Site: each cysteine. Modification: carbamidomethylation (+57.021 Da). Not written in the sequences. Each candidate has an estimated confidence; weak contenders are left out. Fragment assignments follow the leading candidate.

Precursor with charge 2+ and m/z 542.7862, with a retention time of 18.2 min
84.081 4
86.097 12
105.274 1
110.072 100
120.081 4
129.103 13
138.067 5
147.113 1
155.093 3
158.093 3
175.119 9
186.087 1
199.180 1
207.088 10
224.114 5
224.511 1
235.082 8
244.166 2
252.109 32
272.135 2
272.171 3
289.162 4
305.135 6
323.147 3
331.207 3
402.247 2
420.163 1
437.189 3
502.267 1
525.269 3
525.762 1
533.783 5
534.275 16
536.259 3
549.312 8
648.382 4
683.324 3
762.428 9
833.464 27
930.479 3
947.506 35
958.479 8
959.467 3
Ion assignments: 175.119 (y1), 289.162 (y2), 402.247 (y3), 549.312 (y4), 648.382 (y5), 762.428 (y6), 833.464 (y7), 947.506 (y8), 252.109 (b2), 323.147 (b3), 437.189 (b4), 536.259 (b5), 683.324 (b6), 158.093 (y1-NH3), 272.135 (y2-NH3), 930.479 (y8-NH3), 235.082 (b2-NH3), 305.135 (b3-H2O), 420.163 (b4-NH3), 224.114 (a2), 533.783 (parent-H2O 2+), 534.275 (parent-NH3 2+), 186.087 (internal-NA), 86.097 (Imm-L/I), 110.072 (Imm-H), 120.081 (Imm-F)
Putative peptide: HNANVFINR 99%
PTMs: none
Elemental formula: C47H73N17O13
Calculated mass: 1083.5574 Da
Precursor mass error: +0.4 ppm
Backbone bonds with an ion: 8 of 8
From protein: T-complex protein 1 subunit beta (PSYICH_LOCUS1455, A0A9P0G3Q7)
Protein positions: 284-292
Species: Psylliodes chrysocephalus

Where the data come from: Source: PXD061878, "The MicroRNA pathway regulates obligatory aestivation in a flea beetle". The sample was sourced from Psylliodes chrysocephalus. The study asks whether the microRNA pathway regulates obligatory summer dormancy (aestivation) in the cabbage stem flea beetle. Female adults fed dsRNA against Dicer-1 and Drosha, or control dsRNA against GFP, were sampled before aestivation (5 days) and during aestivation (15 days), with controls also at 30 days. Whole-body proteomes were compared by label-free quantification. The sample: material: whole body, adult females (pool of 4). The digesting enzyme was trypsin. Recorded with HCD fragmentation (instrument: Q Exactive).